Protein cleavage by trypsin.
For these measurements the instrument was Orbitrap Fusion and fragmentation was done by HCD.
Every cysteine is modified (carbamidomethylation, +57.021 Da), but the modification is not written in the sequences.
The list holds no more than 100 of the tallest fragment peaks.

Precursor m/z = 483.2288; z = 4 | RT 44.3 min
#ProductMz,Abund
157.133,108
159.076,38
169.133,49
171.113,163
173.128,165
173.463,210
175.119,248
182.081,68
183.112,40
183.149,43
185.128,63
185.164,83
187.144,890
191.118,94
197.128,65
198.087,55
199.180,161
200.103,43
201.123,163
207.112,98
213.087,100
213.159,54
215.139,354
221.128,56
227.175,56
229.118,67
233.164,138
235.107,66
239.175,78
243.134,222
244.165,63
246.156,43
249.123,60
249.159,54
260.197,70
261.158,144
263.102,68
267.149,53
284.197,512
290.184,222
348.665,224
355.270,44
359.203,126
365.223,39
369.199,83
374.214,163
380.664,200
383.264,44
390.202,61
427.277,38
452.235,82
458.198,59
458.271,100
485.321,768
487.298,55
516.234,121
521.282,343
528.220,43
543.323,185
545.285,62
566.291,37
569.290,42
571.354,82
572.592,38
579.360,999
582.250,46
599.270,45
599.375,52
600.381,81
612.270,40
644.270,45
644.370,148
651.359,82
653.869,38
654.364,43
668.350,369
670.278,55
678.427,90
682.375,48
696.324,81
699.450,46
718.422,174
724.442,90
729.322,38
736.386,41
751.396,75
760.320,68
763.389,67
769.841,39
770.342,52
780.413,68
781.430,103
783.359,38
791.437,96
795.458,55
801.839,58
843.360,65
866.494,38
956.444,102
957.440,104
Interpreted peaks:
y_1+	175.119
y_3+	369.199
y_4+	516.234
y_6+	760.320
y_6++	380.664
y_10++	644.270
y_13++	801.839
y_14+++	572.592
b_2+	215.139
y_4-CH4SO+	452.235
y_5-CH4SO+	599.270
y_6-CH4SO+	696.324
y_6-CH4SO++	348.665
y_8-CH4SO+	957.440
y_10-CH4SO++	612.270
y_13-CH4SO++	769.841
b_2-H2O+	197.128
a_2+	187.144
y_13-CH4SO++ 13C	770.342
Interpretation: TLIDSLHEFNPM[+15.9949]M[+15.9949]GHR
Reliability: 99%
PTMs: oxidation on M12 and oxidation on M13
Calculated monoisotopic mass: 1928.8873 Da
Error: -0.6 ppm
Residues the ladder does not order: T1-L2, D4-L6, H7-N10, P11-M12, G14-H15